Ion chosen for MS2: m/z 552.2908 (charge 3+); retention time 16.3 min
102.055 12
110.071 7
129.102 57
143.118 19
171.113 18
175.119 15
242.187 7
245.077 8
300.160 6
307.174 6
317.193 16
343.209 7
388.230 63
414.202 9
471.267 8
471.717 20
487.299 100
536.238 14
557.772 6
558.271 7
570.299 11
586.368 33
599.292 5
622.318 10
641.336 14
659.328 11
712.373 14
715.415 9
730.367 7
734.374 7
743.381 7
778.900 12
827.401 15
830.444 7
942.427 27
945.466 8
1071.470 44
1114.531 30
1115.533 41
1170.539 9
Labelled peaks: y1+ +R (175.119); y3+ +AP (343.209); y4+ +Q (471.267); y6+ +GM (659.328); y7+ +A (730.367); y11+ (1114.531); y11++ (557.772); b2+ +VA (171.113); a2+ (143.118); imm. E (102.055); y11++ M+1 (558.271); y11+ M+1 (1115.533)
ID: VAELKPGTEAGMQAPR
P(correct): 0.99
Theoretical neutral mass: 1653.8508 Da
Explained intensity: 25%
Bond coverage: 7 of 15
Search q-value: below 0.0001
Measured neutral mass: 1653.851 Da

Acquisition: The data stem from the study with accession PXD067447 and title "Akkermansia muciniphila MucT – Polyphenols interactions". The biological material was derived from Akkermansia muciniphila ATCC BAA-835. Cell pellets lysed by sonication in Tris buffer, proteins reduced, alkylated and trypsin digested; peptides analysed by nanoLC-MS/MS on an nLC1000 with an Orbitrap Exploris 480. Sample conditions: strain: MucT (ATCC BAA-835); material: cells; medium: basal medium; treatment: vehicle control; time: 12 h. Digestion protease: trypsin. Acquisition details: instrument Orbitrap Exploris 480, fragmentation HCD.